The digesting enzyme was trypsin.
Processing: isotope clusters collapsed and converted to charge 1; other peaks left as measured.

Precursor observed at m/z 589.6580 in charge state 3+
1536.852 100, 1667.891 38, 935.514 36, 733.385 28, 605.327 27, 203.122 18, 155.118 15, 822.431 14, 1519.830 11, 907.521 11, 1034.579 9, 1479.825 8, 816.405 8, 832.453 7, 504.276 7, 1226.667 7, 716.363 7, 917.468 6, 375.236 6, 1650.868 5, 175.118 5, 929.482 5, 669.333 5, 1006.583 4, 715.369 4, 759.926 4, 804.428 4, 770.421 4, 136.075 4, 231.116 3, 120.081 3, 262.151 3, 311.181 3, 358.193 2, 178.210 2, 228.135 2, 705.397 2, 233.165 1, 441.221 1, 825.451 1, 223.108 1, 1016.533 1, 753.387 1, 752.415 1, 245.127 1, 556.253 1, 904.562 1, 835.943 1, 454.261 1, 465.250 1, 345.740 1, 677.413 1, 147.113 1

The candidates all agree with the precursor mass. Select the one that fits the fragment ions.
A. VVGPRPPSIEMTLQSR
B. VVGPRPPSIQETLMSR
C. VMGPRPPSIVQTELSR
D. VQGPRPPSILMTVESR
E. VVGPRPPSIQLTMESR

Select C (VMGPRPPSIVQTELSR). Match counts for b and y ions: 3 for A, 3 for B, 15 for C, 5 for D and 3 for E.

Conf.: 99%
Identified fragments: y14 = 1536.852 | y15 = 1667.891 | b9 = 935.514 | y6 = 733.385 | y5 = 605.327 | a2 = 203.122 | b8 = 822.431 | y14-NH3 = 1519.830 | a9 = 907.521 | b10 = 1034.579 | y13 = 1479.825 | y7 = 832.453 | y4 = 504.276 | y11 = 1226.667 | y6-NH3 = 716.363 | y3 = 375.236 | y15-NH3 = 1650.868 | y1 = 175.118 | a10 = 1006.583 | y6-H2O = 715.369 | y14-H2O^2 = 759.926 | b8-H2O = 804.428 | b2 = 231.116 | y2 = 262.151 | int. GPR = 311.181 | y6-H2O^2 = 358.193 | int. VQ = 228.135 | y15-H2O^2 = 825.451 | y2-NH3 = 245.127